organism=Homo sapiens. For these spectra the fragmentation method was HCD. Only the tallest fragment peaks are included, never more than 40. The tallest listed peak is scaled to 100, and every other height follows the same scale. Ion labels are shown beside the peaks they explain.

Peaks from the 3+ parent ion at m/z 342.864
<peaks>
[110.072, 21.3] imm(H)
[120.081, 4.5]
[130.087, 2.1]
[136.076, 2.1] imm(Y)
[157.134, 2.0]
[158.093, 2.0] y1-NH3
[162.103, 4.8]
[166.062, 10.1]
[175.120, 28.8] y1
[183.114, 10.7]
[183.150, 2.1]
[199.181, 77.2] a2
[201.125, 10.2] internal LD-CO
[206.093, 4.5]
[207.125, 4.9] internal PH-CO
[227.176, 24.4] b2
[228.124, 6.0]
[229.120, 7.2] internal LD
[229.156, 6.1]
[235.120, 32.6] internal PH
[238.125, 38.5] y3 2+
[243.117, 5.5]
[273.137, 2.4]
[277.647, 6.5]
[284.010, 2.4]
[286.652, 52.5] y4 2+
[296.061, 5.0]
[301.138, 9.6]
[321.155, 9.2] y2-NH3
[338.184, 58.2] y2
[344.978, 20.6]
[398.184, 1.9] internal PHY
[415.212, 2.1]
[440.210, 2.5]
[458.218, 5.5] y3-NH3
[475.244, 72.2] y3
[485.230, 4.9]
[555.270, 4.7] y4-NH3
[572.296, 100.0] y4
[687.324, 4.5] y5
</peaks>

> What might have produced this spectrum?
LLLDPHYR
Confidence: firm, 99%

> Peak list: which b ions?
b2.

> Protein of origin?
Phosphatidylinositol-3-phosphate phosphatase MTMR7 (MTMR7, Q9Y216), residues 354 to 361.

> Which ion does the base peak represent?
m/z 572.296: y4, the last 4 residues (PHYR), charge 1+.

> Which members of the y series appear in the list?
y1, y2, y3, y4 and y5.